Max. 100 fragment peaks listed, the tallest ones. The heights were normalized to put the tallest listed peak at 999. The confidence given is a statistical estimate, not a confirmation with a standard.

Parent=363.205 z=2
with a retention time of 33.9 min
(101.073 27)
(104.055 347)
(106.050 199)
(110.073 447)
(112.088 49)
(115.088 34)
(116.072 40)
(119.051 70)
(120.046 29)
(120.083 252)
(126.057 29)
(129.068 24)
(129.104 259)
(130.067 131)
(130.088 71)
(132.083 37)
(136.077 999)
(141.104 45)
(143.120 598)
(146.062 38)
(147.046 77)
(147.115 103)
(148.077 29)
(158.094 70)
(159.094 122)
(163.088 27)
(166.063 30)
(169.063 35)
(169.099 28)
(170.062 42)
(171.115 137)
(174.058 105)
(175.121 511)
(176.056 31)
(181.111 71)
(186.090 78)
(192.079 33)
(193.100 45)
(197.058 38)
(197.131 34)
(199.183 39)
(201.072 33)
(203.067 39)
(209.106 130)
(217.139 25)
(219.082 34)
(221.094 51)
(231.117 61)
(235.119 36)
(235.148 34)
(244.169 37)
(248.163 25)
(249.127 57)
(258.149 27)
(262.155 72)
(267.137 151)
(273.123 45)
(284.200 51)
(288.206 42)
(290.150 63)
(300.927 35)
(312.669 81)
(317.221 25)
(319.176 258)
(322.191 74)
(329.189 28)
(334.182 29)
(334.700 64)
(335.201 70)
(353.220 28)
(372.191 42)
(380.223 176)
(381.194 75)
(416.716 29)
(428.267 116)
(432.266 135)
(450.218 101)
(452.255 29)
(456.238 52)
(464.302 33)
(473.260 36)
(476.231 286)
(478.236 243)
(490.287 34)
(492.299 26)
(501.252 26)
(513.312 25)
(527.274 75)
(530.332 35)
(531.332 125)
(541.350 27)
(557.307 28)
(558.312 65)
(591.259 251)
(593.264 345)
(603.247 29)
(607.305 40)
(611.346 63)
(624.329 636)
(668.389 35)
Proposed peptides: no peptide assigned

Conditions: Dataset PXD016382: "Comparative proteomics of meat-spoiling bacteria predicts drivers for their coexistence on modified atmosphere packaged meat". Conditions of this sample: material: bacterial cells; medium: meat simulation medium; time: exponential growth phase. enzyme=trypsin. How were the spectra acquired? On Q Exactive HF-X, using HCD.